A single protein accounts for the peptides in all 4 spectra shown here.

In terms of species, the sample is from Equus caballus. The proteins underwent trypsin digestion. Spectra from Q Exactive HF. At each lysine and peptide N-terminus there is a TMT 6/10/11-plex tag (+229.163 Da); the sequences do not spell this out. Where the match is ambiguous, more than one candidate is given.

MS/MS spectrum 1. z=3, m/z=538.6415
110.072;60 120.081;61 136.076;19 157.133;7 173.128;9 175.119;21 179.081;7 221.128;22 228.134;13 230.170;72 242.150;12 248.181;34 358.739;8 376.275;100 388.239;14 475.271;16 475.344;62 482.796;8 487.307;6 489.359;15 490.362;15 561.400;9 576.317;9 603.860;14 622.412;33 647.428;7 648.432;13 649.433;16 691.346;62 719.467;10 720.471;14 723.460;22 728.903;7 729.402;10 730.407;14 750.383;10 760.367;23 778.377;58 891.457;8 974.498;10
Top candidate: SASTDSLTFVK
ID confidence: firm, 99%
Peak labels: [(120.081, "imm. F"), (230.170, "cleaved tag"), (376.275, "y1"), (388.239, "b2"), (475.271, "b3"), (475.344, "y2"), (576.317, "b4"), (622.412, "y3"), (691.346, "b5"), (723.460, "y4"), (750.383, "a6"), (760.367, "b6-H2O"), (778.377, "b6"), (891.457, "b7"), (974.498, "b8-H2O")]

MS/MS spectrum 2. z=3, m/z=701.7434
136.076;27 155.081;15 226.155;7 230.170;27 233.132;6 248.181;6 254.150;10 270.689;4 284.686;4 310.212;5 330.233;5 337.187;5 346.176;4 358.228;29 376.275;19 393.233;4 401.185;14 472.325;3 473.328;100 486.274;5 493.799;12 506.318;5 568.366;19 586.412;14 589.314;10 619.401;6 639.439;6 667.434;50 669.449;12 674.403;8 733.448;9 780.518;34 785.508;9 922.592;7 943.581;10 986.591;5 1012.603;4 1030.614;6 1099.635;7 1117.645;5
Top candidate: QPLVIYSSPGVM(ox)LPK
ID confidence: firm, 99%
Peak labels: [(136.076, "imm. Y"), (155.081, "PG internal"), (230.170, "cleaved tag"), (254.150, "PGV internal"), (310.212, "PLV internal"), (330.233, "a1"), (358.228, "b1"), (376.275, "y1"), (401.185, "PGVM(ox) internal"), (473.328, "y2"), (493.799, "y7++"), (568.366, "b3"), (586.412, "y3"), (639.439, "a4"), (667.434, "b4"), (669.449, "y4-CH4SO"), (733.448, "y4"), (780.518, "b5"), (922.592, "y7-CH4SO"), (943.581, "b6"), (986.591, "y7"), (1012.603, "b7-H2O"), (1030.614, "b7"), (1099.635, "b8-H2O"), (1117.645, "b8")]

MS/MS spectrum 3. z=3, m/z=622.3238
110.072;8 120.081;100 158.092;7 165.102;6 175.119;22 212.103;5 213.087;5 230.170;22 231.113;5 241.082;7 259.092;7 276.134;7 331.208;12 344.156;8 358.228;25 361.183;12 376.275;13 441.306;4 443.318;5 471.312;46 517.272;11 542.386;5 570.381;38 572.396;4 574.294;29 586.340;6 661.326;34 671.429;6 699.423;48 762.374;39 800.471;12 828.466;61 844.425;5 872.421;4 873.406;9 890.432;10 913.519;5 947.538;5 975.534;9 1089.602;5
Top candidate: QLVEEFQTSGGVGER
ID confidence: firm, 99%
Peak labels: [(120.081, "imm. F"), (158.092, "y1-NH3"), (175.119, "y1"), (230.170, "cleaved tag"), (241.082, "EE-H2O internal"), (259.092, "EE internal"), (276.134, "FQ internal"), (344.156, "y3-NH3"), (358.228, "b1"), (361.183, "y3"), (443.318, "a2"), (471.312, "b2"), (517.272, "y5"), (542.386, "a3"), (570.381, "b3"), (574.294, "y6"), (661.326, "y7"), (671.429, "a4"), (699.423, "b4"), (762.374, "y8"), (800.471, "a5"), (828.466, "b5"), (872.421, "y9-H2O"), (873.406, "y9-NH3"), (890.432, "y9"), (947.538, "a6"), (975.534, "b6")]

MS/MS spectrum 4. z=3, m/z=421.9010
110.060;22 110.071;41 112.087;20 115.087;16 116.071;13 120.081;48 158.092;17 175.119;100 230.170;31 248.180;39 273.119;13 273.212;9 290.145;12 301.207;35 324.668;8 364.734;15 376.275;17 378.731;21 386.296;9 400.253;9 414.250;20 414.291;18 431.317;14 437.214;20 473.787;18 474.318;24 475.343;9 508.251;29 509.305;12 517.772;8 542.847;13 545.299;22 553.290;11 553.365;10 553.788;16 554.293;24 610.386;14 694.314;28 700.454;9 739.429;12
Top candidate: AIRGEAFDR
ID confidence: firm, 99%
Peak labels: [(112.087, "imm. R-NH3"), (120.081, "imm. F"), (158.092, "y1-NH3"), (175.119, "y1"), (230.170, "cleaved tag"), (273.119, "y2-NH3"), (273.212, "a1"), (290.145, "y2"), (301.207, "b1"), (378.731, "b5++"), (386.296, "a2"), (414.250, "b6++"), (414.291, "b2"), (437.214, "y3"), (508.251, "y4"), (545.299, "b8++"), (553.365, "b3-NH3"), (610.386, "b4-NH3"), (694.314, "y6"), (739.429, "b5-NH3")]

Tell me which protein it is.
Carnitine O-acetyltransferase (CRAT, A0A9L0RUL7).

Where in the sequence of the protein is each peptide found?
QLVEEFQTSGGVGER (68-82), QPLVIYSSPGVMLPK (112-126), SASTDSLTFVK (470-480), AIRGEAFDR (510-518).

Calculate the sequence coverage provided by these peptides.
50 of 678 amino acid residues (7%).